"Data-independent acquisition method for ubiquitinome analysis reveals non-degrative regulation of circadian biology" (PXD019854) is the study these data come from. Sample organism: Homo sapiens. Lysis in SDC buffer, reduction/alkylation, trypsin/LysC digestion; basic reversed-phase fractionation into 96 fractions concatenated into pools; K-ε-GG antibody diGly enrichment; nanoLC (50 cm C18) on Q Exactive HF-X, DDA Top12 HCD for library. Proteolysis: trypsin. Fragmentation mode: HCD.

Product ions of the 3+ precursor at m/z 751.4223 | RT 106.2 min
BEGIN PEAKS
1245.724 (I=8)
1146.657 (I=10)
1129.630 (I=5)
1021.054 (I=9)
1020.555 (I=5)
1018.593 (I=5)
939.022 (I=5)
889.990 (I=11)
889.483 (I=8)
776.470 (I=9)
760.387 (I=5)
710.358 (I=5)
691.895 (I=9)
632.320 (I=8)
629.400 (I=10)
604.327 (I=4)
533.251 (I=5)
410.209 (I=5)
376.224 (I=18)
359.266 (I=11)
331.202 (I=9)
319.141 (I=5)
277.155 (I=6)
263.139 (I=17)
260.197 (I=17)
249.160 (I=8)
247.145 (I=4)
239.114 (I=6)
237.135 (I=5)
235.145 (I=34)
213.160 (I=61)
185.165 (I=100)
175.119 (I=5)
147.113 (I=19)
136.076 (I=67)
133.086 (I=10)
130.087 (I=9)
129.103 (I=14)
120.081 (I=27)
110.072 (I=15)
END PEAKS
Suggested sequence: VLYVFFTHVQELFGNVVLK, 0.99
Modifications: none; Formula: C111H166N24O26; Calculated monoisotopic mass: 2251.2405 Da; Precursor mass error: +2.0 ppm; Bonds covered: 12 of 18; Protein: RalA-binding protein 1 (RALBP1, Q15311); Neutral mass: 2251.245 Da
Assignments: 110.072 Imm-H | 120.081 Imm-F | 129.103 y1-H2O | 130.087 y1-NH3 | 136.076 Imm-Y | 147.113 y1 | 185.165 a2 | 213.160 b2 | 235.145 int(YV-CO) | 237.135 int(HV) | 239.114 int(TH) | 247.145 int(VF) | 249.160 int(LY-CO) | 260.197 y2 | 263.139 int(YV) | 277.155 int(LY) | 319.141 int(FGN) | 359.266 y3 | 376.224 b3 | 410.209 int(YVF) | 533.251 int(FFTH) | 629.400 y6 | 691.895 y12^2 | 776.470 y7 | 889.483 y15^2 | 889.990 y15^2 13C | 939.022 y16^2 | 1018.593 y9 | 1020.555 y17^2 | 1021.054 y17^2 13C | 1129.630 y10-NH3 | 1146.657 y10 | 1245.724 y11